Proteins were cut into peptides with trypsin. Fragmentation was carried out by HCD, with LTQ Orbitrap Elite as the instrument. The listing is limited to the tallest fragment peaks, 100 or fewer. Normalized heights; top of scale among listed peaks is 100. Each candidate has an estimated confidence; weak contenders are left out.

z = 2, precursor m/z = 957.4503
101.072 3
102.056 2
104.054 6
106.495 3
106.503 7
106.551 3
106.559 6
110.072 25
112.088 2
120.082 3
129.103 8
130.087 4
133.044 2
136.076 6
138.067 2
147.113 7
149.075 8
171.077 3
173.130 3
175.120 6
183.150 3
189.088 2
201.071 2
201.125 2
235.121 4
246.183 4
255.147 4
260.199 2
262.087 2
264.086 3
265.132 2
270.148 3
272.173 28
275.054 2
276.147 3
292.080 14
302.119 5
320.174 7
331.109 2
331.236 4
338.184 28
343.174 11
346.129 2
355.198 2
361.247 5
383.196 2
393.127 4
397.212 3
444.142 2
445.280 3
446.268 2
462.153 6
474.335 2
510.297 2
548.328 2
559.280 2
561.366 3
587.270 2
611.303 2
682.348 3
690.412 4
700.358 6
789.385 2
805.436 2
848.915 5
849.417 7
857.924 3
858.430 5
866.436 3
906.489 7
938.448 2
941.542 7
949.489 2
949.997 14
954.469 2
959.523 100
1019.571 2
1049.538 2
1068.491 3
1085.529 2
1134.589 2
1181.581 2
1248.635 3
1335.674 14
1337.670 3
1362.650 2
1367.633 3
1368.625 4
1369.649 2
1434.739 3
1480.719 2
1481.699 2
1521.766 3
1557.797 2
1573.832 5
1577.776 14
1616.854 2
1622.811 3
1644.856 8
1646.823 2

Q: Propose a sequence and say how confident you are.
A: MC[Carbamidomethyl]TSVSNDITDESITLK
P(correct): 99%
Also possible: nothing close

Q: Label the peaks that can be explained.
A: 102.06 -> imm. E; 104.05 -> imm. M; 129.10 -> y1-H2O; 130.09 -> y1-NH3; 133.04 -> imm. C(cam); 147.11 -> y1; 260.20 -> y2; 264.09 -> a2; 292.08 -> b2; 361.25 -> y3; 393.13 -> b3; 462.15 -> b4-H2O; 474.34 -> y4; 510.30 -> y9^2; 559.28 -> y10-NH3^2; 561.37 -> y5; 690.41 -> y6; 805.44 -> y7; 906.49 -> y8; 1019.57 -> y9; 1134.59 -> y10; 1248.64 -> y11; 1335.67 -> y12; 1434.74 -> y13; 1521.77 -> y14; 1622.81 -> y15

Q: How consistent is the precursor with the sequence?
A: From the calculated m/z, 957.4452, an error of +5.4 ppm follows.